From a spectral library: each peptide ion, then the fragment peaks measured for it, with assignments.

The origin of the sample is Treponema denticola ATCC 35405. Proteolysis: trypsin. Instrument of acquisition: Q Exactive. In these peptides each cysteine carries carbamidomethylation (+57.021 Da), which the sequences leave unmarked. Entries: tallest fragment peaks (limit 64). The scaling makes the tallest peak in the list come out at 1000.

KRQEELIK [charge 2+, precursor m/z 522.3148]
<peaks>
129.102;821 y1-H2O
130.086;811 y1-NH3
136.076;270
141.103;52
147.113;917 y1
155.118;134
158.093;45
169.098;59
175.119;208
183.113;66
199.181;63
200.140;154
207.113;87
211.108;78
223.156;43
228.135;81
238.120;44
242.187;62 y2-H2O
247.120;54
251.152;44
256.130;79
260.197;277 y2
268.179;78 b2-NH3
285.205;61 b2
301.155;79
312.178;247
322.182;83
327.172;53 b5-H2O++
327.665;72 b5-NH3++
328.202;40
332.211;45
336.177;176 b5++
338.183;327
361.205;40
369.716;66
370.211;119
378.722;653
383.715;79 b6-H2O++
384.212;45
392.720;344 b6++
426.750;49
435.264;294
449.265;46 b7++
452.228;56
458.268;39 y7++
513.808;47
514.311;67 a4
542.308;157 b4
631.382;40
643.353;134 a5
654.319;119 b5-NH3
671.348;877 b5
695.360;52
739.414;69
756.438;540 a6
767.406;96 b6-NH3
768.432;44
783.456;57
784.433;1000 b6
794.347;48
847.362;40
869.521;511 a7
897.516;240 b7
915.525;62 y7
</peaks>
Match confidence: confident, 99%

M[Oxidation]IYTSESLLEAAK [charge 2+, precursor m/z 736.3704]
<peaks>
120.081;388
124.111;59
129.066;72
129.102;1000 y1-H2O
130.086;256 y1-NH3
133.043;129
136.076;676 immonium Y
141.102;151
143.118;72
147.113;403 y1
152.107;63
155.081;89
157.134;42
159.092;148
169.134;464
171.113;84
173.129;83
175.119;338
178.064;96
178.134;41
183.149;154
185.165;41
187.071;65
187.144;84
197.128;149 b2-CH4SO
199.071;68
200.139;73 y2-H2O
201.123;143 y2-NH3
211.144;64
213.087;129
215.139;164
217.082;80
218.150;117 y2
223.156;184
226.118;70
226.155;110
227.103;67
228.135;65
228.171;80
229.093;78
229.118;81
233.132;796 a2
240.135;63
241.155;93
243.134;89
244.165;281
251.150;281
261.127;266 b2
289.187;112 y3
312.156;85 int. ESL-H2O
330.167;69 int. ESL
360.192;115 b3-CH4SO
380.207;190
400.221;68 y4-H2O
418.229;178 y4
424.192;113 b3
531.314;80 y5
778.377;69
893.400;62
947.504;77 y9
1019.505;40
1048.550;90 y10
1104.490;66
1211.624;78 y11
</peaks>
Match confidence: confident, 99%

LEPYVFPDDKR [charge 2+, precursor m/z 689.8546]
<peaks>
120.081;214 immonium F
129.066;40
129.102;510
130.086;134
133.043;82
136.076;356 immonium Y
147.113;197
156.077;120
157.134;335
158.093;58 y1-NH3
159.092;45
171.113;44
173.128;56
175.119;444 y1
181.097;40
185.129;150
187.144;46
197.128;94
201.123;77
215.139;381 a2
226.119;54
226.155;76
233.128;880 int. PY-CO
235.144;100 int. YV-CO
240.134;248
243.134;168 b2
244.130;42 int. DK
244.165;230
257.140;54
258.144;130
261.123;959 int. PY
263.139;54 int. YV
266.161;202
276.166;76
284.172;338
285.135;150
303.214;1000 y2
315.665;41 y5++
328.112;52 int. PDD
360.192;385 int. PYV
418.241;207 y3
431.242;76
432.243;145
456.211;44 int. PDDK
479.267;56
497.266;68
498.257;49
507.261;68 int. PYVF
514.277;53
515.281;206
525.268;61
542.273;40
543.276;156
561.287;86
568.792;77 y9++
613.294;64 y5-NH3
630.321;644 y5
671.374;123
760.368;46 y6-NH3
777.389;689 y6
876.458;583 y7
1015.497;40
1039.522;264 y8
1136.573;292 y9
</peaks>
Match confidence: confident, 99%